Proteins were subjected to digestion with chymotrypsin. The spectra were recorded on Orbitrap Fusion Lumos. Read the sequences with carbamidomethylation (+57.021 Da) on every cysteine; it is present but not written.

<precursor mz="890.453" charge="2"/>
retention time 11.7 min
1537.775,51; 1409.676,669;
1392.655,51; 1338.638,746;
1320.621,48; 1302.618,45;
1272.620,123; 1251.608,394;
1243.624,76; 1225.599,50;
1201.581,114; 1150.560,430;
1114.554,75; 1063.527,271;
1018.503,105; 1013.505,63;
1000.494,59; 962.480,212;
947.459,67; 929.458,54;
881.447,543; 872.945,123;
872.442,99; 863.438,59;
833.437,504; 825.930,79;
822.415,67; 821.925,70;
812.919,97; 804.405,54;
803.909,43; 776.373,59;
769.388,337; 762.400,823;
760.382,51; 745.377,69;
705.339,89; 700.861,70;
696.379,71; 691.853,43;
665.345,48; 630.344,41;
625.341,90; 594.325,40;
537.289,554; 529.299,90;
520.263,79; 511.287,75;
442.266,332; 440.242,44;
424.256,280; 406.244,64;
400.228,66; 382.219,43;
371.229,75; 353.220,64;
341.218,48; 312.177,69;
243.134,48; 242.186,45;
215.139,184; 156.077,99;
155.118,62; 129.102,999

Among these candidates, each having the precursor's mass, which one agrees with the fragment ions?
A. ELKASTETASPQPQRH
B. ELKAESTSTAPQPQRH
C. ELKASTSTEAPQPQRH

(C)
How many b and y ions match? 22 for A, 20 for B and 25 for C.

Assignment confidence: near certain, 99%
What each peak is: 156.077 y1, 215.139 a2, 242.186 internal LK, 243.134 b2, 312.177 y2, 353.220 b3-H2O, 371.229 b3, 382.219 internal PQR, 424.256 b4-H2O, 442.266 b4, 511.287 b5-H2O, 520.263 y4-NH3, 529.299 b5, 537.289 y4, 630.344 b6, 665.345 y5, 705.339 y13^2, 745.377 y6-NH3, 760.382 y14-H2O^2, 762.400 y6, 769.388 y14^2, 803.909 b15-H2O^2, 804.405 b15-NH3^2, 812.919 b15^2, 825.930 y15^2, 833.437 y7, 881.447 precursor-H2O^2, 929.458 b9-H2O, 947.459 b9, 962.480 y8, 1000.494 b10-H2O, 1018.503 b10, 1063.527 y9, 1150.560 y10, 1225.599 b12-H2O, 1243.624 b12, 1251.608 y11, 1320.621 y12-H2O, 1338.638 y12, 1392.655 y13-NH3, 1409.676 y13, 1537.775 y14